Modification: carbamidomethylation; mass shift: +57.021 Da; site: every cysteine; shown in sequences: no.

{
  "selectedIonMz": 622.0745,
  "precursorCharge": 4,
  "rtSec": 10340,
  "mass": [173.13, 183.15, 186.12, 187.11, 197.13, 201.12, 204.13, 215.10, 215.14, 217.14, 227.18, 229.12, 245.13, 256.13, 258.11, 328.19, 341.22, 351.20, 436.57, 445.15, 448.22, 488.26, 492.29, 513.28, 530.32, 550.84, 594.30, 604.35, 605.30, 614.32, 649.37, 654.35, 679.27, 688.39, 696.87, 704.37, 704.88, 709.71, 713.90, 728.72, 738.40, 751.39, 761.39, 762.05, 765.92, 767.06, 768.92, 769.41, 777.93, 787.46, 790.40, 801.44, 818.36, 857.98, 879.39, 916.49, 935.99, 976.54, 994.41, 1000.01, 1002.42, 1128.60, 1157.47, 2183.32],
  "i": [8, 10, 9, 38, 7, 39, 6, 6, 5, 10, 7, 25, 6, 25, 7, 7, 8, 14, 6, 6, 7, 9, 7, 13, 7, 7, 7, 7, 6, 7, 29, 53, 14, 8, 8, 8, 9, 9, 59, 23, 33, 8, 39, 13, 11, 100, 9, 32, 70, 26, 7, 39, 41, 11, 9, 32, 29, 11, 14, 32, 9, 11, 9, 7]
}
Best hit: SVDGKEDSIQELLRVAQEHFGK, almost certain
Molecular formula: C107H173N31O37
Precursor error: +3.2 ppm
Intensity explained: 51%
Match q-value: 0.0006
Protein match: Inhibitor of carbonic anhydrase (Inhca, Q9DBD0)
Position in protein: 274-295
Species: Mus musculus
Precursor neutral mass: 2484.269 Da
Peak labels:
- 204.13: y2
- 351.20: y3
- 488.26: y4
- 649.37: y11²⁺
- 713.90: y12²⁺
- 777.93: y13²⁺
- 1000.01: y17²⁺
- 709.71: y18³⁺
- 728.72: y19³⁺
- 767.06: y20³⁺
- 187.11: b2
- 818.36: b8
- 761.39: b20³⁺
- 186.12: y2-H2O
- 768.92: y13-H2O²⁺
- 769.41: y13-NH3²⁺
- 173.13: internal-SI-CO
- 201.12: internal-SI
- 215.10: internal-VD
- 227.18: internal-LL
- 258.11: internal-QE

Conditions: The sample was obtained from Mus musculus. Conditions of this sample: material: primary hepatocytes; genotype: liver-specific Cluh knockout. Proteins were proteolysed with trypsin. How were the spectra acquired? On Q Exactive, using HCD.